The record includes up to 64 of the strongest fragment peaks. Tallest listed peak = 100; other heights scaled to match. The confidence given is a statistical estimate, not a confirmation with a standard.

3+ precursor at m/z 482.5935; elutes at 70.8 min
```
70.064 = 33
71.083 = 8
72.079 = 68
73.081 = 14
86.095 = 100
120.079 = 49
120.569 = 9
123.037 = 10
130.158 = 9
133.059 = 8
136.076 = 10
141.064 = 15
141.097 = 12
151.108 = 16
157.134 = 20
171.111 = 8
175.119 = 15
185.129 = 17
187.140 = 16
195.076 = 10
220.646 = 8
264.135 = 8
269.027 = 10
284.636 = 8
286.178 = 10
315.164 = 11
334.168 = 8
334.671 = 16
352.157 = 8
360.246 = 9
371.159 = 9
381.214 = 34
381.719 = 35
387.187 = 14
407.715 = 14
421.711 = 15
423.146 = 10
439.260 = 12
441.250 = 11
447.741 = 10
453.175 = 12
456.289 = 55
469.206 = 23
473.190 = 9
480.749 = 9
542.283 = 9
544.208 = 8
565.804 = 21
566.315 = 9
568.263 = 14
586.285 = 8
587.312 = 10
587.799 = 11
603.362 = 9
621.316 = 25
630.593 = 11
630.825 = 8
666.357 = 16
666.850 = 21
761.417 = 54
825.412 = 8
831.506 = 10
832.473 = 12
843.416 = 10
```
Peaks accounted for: 761.417 -> y(6) | 381.214 -> y(6)²⁺ | 586.285 -> b(7) | 387.187 -> y(3)-NH3 | 568.263 -> b(7)-H2O | 286.178 -> int. VSV | 70.064 -> immonium P | 72.079 -> immonium V | 86.095 -> immonium L/I | 120.079 -> immonium F | 73.081 -> immonium V+i
Proposed peptide: VGGGEVSVPFLQEK
Match probability: 0.60

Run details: Sampled organism(s): Morus alba. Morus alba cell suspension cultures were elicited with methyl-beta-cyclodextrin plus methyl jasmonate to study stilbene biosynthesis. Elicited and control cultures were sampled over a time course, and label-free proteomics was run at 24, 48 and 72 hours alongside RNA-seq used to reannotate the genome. The sample: material: suspension culture cells; extract: total protein, phenol extraction, tryptic digest. The digesting enzyme was trypsin. Note that the data were acquired on 6550 iFunnel Q-TOF LC/MS with CID fragmentation.